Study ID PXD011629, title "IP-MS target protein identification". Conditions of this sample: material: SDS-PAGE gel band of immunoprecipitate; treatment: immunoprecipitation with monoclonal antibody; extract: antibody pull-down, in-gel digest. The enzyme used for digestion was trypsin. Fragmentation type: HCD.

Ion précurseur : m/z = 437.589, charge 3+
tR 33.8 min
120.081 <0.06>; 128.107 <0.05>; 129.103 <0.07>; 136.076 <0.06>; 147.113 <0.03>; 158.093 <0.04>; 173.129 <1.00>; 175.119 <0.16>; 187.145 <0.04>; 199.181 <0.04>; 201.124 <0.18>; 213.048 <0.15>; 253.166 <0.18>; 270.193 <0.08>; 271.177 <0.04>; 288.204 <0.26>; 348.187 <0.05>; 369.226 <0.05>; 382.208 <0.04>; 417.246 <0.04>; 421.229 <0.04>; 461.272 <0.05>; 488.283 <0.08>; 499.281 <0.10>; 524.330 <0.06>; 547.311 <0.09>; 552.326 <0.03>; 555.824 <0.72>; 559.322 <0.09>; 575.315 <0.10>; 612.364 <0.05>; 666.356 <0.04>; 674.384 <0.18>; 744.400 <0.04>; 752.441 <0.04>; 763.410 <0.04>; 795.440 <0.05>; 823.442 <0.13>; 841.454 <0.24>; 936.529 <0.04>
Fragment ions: 173.129 (a2); 555.824 (y10++); 288.204 (y2); 841.454 (y8); 201.124 (b2); 175.119 (y1); 823.442 (y8-H2O); 499.281 (y9++); 547.311 (y10-NH3++); 559.322 (y5); 488.283 (y4); 270.193 (y2-H2O); 612.364 (y11++); 417.246 (y3); 421.229 (y8++); 752.441 (b7); 158.093 (y1-NH3); 271.177 (y2-NH3); 744.400 (y7)
Possible peptides: {"SLLRPGQAAELR": "very high"}
Modifications: none | Chemical formula: C56H99N19O17 | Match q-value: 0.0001 | Protein match: Dedicator of cytokinesis protein 10 (DOCK10, Q96BY6) | Residues: 12-23 | Taxon: Homo sapiens | Observed mass: 1309.745 Da | Order not shown by the fragments: G6-Q7